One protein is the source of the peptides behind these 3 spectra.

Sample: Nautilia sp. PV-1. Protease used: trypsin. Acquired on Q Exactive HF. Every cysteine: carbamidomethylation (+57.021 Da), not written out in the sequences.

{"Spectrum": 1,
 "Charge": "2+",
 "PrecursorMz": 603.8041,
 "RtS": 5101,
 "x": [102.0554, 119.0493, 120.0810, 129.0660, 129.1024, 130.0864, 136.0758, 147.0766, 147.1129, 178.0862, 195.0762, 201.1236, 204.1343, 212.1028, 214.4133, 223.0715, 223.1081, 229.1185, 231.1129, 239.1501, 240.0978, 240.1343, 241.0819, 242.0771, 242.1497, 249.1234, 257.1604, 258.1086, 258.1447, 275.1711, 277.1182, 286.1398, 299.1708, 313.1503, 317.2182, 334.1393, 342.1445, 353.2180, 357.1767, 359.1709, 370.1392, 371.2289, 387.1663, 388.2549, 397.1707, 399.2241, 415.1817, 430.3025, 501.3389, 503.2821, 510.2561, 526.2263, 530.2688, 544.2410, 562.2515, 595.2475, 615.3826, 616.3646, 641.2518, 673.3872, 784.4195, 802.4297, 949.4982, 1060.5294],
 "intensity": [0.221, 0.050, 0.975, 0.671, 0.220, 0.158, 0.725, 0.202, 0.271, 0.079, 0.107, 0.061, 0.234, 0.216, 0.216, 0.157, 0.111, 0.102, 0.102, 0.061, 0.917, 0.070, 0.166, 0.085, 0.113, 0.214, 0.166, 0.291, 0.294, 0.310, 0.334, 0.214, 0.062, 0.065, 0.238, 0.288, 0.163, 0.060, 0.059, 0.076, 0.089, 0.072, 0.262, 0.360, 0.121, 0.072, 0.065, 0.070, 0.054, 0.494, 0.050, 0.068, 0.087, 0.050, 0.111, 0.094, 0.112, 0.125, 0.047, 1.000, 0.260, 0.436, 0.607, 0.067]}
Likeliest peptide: EQFEGIDLQK (prob. 0.99)
Peak identities:
102.0554	a1
120.0810	F immonium
129.1024	y1-18
130.0864	y1-17
147.1129	y1
201.1236	int ID-28
229.1185	int ID
240.0978	b2-18
241.0819	b2-17
242.1497	int LQ
249.1234	int FE-28
257.1604	y2-18
258.1086	b2
258.1447	y2-17
275.1711	y2
277.1182	int FE
286.1398	int GID
334.1393	int FEG
357.1767	int DLQ
371.2289	y3-17
387.1663	b3-18
388.2549	y3
399.2241	int GIDL
415.1817	int EGID
503.2821	y4
616.3646	y5
673.3872	y6
784.4195	y7-18
802.4297	y7
949.4982	y8
1060.5294	y9-17

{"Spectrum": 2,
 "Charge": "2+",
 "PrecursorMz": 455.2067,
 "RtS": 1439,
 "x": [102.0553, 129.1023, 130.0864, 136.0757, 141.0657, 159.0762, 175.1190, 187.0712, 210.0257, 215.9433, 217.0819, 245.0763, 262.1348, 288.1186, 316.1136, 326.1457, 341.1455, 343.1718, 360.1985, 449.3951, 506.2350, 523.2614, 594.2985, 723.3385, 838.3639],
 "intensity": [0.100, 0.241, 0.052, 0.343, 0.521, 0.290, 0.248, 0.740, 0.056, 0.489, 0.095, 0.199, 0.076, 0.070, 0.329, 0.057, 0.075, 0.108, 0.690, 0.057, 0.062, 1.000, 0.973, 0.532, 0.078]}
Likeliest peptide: ADEAYGQR (prob. 0.99)
Peak identities:
102.0553	E immonium
136.0757	Y immonium
159.0762	a2
175.1190	y1
187.0712	b2
217.0819	int DE-28
245.0763	int DE
262.1348	y4(2+)
288.1186	a3
316.1136	b3
343.1718	y3-17
360.1985	y3
506.2350	y4-17
523.2614	y4
594.2985	y5
723.3385	y6
838.3639	y7

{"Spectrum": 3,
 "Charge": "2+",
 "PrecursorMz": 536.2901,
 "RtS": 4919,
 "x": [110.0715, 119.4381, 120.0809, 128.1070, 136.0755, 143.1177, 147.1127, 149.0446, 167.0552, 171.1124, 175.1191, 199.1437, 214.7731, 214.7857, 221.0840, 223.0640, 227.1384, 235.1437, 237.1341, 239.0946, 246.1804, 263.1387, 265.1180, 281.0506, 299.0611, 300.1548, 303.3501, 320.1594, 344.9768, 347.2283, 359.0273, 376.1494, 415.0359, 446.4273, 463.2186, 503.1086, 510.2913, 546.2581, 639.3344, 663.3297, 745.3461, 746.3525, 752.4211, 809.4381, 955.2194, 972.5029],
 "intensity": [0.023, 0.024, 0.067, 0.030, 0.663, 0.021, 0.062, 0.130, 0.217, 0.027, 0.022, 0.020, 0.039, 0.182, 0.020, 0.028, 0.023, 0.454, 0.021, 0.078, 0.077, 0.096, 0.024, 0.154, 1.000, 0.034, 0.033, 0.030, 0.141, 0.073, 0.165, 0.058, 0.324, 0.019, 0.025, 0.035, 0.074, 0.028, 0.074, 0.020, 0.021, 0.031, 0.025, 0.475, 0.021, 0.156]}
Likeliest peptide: VYGIEYTVK (prob. 0.99)
Peak identities:
136.0755	Y immonium
143.1177	int GI-28
147.1127	y1
171.1124	int GI
235.1437	a2
246.1804	y2
263.1387	b2
265.1180	int YT
300.1548	int GIE
320.1594	b3
347.2283	y3
463.2186	int YGIE
510.2913	y4
639.3344	y5
752.4211	y6
809.4381	y7
972.5029	y8

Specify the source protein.
Peptidyl-prolyl cis-trans isomerase (NAMH_0330, B9L7Z5, Nautilia profundicola).

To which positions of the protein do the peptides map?
VYGIEYTVK (4-12), ADEAYGQR (60-67), EQFEGIDLQK (78-87).

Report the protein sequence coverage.
27 of 161 amino acid residues (17%).